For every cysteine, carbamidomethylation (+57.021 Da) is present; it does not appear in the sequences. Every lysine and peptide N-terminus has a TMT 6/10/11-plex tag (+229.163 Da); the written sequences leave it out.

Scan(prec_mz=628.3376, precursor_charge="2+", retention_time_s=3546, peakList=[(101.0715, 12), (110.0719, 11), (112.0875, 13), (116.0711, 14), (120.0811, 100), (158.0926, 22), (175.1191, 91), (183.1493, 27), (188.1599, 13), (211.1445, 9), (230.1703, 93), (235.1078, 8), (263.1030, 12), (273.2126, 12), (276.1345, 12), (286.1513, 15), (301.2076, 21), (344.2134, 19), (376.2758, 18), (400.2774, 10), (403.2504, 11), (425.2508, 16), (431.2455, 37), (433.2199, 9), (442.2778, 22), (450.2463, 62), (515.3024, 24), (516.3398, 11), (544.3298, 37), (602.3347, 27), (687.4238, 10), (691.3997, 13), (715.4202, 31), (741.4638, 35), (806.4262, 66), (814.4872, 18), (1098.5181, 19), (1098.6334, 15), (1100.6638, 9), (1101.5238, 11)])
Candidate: NSLFDFQR
Assignment confidence: confident
Formula: C54[13C]4H87N14[15N]O16
Calculated mass: 1254.6560 Da
Precursor mass error: +3.7 ppm
Intensity explained: 63%
Bond coverage: 6 of 7
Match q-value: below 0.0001
Taxon: Mus musculus
Stretches of unproven order: F6-Q7
Marked peaks: immonium Q (101.0715); immonium R-NH3 (112.0875); immonium F (120.0811); y1-NH3 (158.0926); y1 (175.1191); whole tag (230.1703); int(FD-CO) (235.1078); int(FD) (263.1030); int(FQ) (276.1345); y2-NH3 (286.1513); b1 (344.2134); a2 (403.2504); b2 (431.2455); y3-NH3 (433.2199); y3 (450.2463); a3 (516.3398); b3 (544.3298); b4 (691.3997); b5 (806.4262)
Likely also present: AVDSLVPIGR [z=2] - b2 (400.2774); y4 (442.2778); b3 (515.3024); b4 (602.3347); b5 (715.4202); y7 (741.4638); b6 (814.4872)

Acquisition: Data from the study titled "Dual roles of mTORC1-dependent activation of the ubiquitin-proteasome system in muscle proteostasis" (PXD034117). organism=Mus musculus. The protease used was trypsin. Spectrometer: Q Exactive HF.